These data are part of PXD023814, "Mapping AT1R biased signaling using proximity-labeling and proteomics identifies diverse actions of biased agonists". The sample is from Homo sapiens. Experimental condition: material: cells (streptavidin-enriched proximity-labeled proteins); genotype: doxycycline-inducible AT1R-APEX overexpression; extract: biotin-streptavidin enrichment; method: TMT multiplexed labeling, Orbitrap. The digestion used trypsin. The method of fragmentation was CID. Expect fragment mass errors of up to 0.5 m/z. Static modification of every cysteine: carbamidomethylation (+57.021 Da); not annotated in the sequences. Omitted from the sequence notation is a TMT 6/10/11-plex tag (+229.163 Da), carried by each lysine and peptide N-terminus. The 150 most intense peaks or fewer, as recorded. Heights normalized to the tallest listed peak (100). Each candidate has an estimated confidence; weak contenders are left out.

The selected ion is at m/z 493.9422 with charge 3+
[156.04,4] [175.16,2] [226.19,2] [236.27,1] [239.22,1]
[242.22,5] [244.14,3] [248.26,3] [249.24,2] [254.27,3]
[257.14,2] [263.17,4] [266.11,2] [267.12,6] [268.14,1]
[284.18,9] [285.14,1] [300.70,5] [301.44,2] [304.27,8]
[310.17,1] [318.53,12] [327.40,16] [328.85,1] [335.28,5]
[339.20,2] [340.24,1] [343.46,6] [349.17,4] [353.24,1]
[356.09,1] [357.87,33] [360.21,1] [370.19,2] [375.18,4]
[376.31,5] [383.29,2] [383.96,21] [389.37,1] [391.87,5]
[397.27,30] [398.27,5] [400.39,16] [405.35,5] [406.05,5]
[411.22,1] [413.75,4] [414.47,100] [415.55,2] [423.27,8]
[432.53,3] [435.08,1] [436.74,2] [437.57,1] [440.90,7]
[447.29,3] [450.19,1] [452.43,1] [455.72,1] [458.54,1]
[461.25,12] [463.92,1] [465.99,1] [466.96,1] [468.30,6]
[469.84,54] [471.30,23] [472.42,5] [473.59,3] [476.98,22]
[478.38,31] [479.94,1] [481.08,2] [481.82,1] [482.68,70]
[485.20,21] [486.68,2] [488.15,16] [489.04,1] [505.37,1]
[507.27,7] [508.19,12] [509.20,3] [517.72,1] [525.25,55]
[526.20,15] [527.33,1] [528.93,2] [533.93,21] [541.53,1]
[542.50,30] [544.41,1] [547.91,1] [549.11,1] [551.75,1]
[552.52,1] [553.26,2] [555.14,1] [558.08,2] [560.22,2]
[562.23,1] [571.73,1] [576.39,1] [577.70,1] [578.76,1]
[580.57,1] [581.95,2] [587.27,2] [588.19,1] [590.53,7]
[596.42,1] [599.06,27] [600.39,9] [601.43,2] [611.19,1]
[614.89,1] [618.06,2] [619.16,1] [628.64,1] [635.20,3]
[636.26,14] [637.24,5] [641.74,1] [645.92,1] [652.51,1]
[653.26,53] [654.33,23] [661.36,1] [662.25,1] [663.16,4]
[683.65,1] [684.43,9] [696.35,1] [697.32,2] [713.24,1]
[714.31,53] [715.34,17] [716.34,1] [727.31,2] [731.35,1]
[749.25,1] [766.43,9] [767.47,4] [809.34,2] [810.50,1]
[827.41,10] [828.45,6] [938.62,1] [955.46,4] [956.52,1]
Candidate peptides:
  LQENLQQLQH	confident, 99%
PTMs: only the fixed ones; Molecular formula: C61[13C]4H107N18[15N]O20; Theoretical neutral mass: 1478.8044 Da; Error: +0.2 ppm; Matched intensity: 60%; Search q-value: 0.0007; Organism: Homo sapiens; Measured neutral mass: 1478.805 Da; Specificity: one end was not made by the enzyme; Residues the ladder does not order: L1-Q2
Labelled peaks: 156.04 -> y1+ | 284.18 -> y2+ | 397.27 -> y3+ | 525.25 -> y4+ | 653.26 -> y5+ | 327.40 -> y5++ | 766.43 -> y6+ | 383.96 -> y6++ | 440.90 -> y7++ | 471.30 -> b2+ | 600.39 -> b3+ | 714.31 -> b4+ | 357.87 -> b4++ | 827.41 -> b5+ | 414.47 -> b5++ | 955.46 -> b6+ | 478.38 -> b6++ | 542.50 -> b7++ | 599.06 -> b8++ | 266.11 -> y2-H2O+ | 267.12 -> y2-NH3+ | 507.27 -> y4-H2O+ | 508.19 -> y4-NH3+ | 636.26 -> y5-NH3+ | 488.15 -> precursor-H2O+++ | 398.27 -> y3+ isotope | 472.42 -> b2+ isotope | 509.20 -> y4-NH3+ isotope | 526.20 -> y4+ isotope | 601.43 -> b3+ isotope | 637.24 -> y5-NH3+ isotope | 654.33 -> y5+ isotope | 715.34 -> b4+ isotope | 767.47 -> y6+ isotope | 828.45 -> b5+ isotope | 956.52 -> b6+ isotope